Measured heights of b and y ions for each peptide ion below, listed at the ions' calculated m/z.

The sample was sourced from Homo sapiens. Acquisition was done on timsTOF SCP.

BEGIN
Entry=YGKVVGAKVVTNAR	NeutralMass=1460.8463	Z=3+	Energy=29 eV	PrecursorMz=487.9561
#M/Z	Abund	ion
221.09	222	b2
246.16	319	y2
349.19	214	b3
360.20	34	y3
394.24	349	y7^2
429.76	293	y8^2
448.26	428	b4
451.78	218	b9^2
461.25	376	y4
507.81	330	y10^2
547.32	349	b5
557.34	413	y11^2
560.32	999	y5
604.35	207	b6
621.39	180	y12^2
644.37	75	b13^2
649.90	188	y13^2
659.38	481	y6
675.38	225	b7
787.48	165	y7
803.48	214	b8
858.52	101	y8
915.54	94	y9
1014.61	210	y10
END

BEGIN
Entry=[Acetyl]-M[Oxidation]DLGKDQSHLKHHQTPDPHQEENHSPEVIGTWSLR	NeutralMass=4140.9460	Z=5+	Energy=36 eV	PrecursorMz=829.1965
#M/Z	Abund	ion
288.20	281	y2
305.08	520	b2
375.24	884	y3
535.73	884	b9^2
561.31	468	y4
579.32	843	y10^2
622.84	406	y11^2
662.36	510	y5
691.36	375	y12^2
719.38	239	y6
832.47	999	y7
846.37	583	b7
857.41	531	b14^2
907.93	375	b15^2
931.54	583	y8
941.46	333	y16^2
1009.99	416	y17^2
1013.97	884	b17^2
1060.58	603	y9
1157.63	364	y10
1449.65	448	b24^2
END

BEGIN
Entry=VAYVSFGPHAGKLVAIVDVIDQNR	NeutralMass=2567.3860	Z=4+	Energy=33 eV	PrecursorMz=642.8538
#M/Z	Abund	ion
289.16	238	y2
334.18	188	b3
372.70	335	y6^2
417.22	454	y3
515.26	76	b10^2
532.25	999	y4
536.29	216	y9^2
645.33	855	y5
664.36	332	b13^2
667.34	231	b6
713.90	195	b14^2
744.40	768	y6
749.41	231	b15^2
770.45	108	y14^2
805.96	32	y15^2
859.43	339	y7
923.02	155	y17^2
958.48	307	b9
958.50	328	y8
962.54	188	b19^2
1025.07	137	y19^2
1071.58	458	y9
1142.62	36	y10
1354.77	36	y12
END